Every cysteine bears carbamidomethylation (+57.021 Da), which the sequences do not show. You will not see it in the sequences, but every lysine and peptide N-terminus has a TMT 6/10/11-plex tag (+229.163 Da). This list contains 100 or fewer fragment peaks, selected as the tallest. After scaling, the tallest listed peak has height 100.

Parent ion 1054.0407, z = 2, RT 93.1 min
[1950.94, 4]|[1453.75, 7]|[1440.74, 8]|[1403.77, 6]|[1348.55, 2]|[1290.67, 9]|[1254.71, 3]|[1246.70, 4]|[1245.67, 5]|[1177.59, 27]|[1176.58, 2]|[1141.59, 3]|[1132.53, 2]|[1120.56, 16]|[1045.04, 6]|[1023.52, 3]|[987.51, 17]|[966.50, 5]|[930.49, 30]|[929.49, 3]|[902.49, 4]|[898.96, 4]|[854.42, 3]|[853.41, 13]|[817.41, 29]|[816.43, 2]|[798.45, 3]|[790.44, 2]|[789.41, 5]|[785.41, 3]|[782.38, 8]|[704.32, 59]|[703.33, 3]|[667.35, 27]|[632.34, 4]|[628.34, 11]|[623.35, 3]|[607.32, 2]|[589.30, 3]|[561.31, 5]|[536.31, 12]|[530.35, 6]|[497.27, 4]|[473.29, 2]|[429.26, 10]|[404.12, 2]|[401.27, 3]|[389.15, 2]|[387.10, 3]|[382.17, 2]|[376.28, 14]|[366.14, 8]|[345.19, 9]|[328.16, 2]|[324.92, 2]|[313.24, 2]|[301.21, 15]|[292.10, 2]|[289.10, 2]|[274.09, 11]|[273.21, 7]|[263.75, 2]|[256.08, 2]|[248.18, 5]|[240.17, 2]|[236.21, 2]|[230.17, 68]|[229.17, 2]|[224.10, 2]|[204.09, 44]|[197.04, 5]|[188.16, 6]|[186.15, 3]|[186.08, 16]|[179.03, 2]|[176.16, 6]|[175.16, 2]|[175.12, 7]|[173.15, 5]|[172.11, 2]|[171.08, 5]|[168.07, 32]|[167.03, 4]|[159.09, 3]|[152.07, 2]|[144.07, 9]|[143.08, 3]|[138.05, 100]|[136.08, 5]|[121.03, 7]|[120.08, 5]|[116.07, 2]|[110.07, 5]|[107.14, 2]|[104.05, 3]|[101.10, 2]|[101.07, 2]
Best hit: AQCDLLGPGIADMCK
ID confidence: 0.99
Chemical formula: C83[13C]8H153N21[15N]2O27S3 | Calculated monoisotopic mass: 2106.0677 Da | Error: -0.4 ppm | Observed mass: 2106.067 Da | Residues whose order the peaks leave open: none
Peak assignments: 376.28 [y1], 536.31 [y2], 667.35 [y3], 782.38 [y4], 853.41 [y5], 966.50 [y6], 1023.52 [y7], 1120.56 [y8], 1177.59 [y9], 1290.67 [y10], 1403.77 [y11], 301.21 [b1], 429.26 [b2], 589.30 [b3], 704.32 [b4], 817.41 [b5], 930.49 [b6], 987.51 [b7], 1141.59 [b9], 1440.74 [b12], 273.21 [a1], 401.27 [a2], 561.31 [a3], 789.41 [a5], 902.49 [a6], 1045.04 [parent-H2O++], 404.12 [internal QCD], 101.07 [imm(Q)], 104.05 [imm(M)], 230.17 [whole tag]

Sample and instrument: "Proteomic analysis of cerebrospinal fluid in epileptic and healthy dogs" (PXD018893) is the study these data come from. The sample originates from Canis lupus familiaris. Sample conditions: material: cerebrospinal fluid. Digestion of the proteins employed trypsin. What were the spectra measured on? Q Exactive Plus.